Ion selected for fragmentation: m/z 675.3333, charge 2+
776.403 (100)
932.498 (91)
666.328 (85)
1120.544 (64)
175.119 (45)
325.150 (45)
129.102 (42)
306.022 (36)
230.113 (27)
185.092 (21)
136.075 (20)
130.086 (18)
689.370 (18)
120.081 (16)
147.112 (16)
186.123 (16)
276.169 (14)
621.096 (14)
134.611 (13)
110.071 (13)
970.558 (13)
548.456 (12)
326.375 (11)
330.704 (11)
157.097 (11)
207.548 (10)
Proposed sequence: QTGMGVSNLWTR, 0.99
PTMs: none
Chemical formula: C57H92N18O18S
Precursor error: -2.8 ppm
Matched intensity: 64%
Cleavages seen: 6 of 11
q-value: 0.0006
Source protein: Organic anion transporter 3 (SLC22A8, Q8TCC7)
Residues: 443-454
Explained peaks: GV-CO internal at 129.102, GV internal at 157.097, y1 at 175.119, b2 at 230.113, y2 at 276.169, precursor-H2O++ at 666.328, y5 at 689.370, y6 at 776.403, y8 at 932.498, y10 at 1120.544

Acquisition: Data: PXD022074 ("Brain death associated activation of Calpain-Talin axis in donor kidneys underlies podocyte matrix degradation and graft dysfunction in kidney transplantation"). Species: Homo sapiens. The sample: run type: fraction series; material: kidney cortex biopsy, pooled; fraction: gel slice 03. Cleaved with trypsin. MS/MS acquired on Q Exactive HF.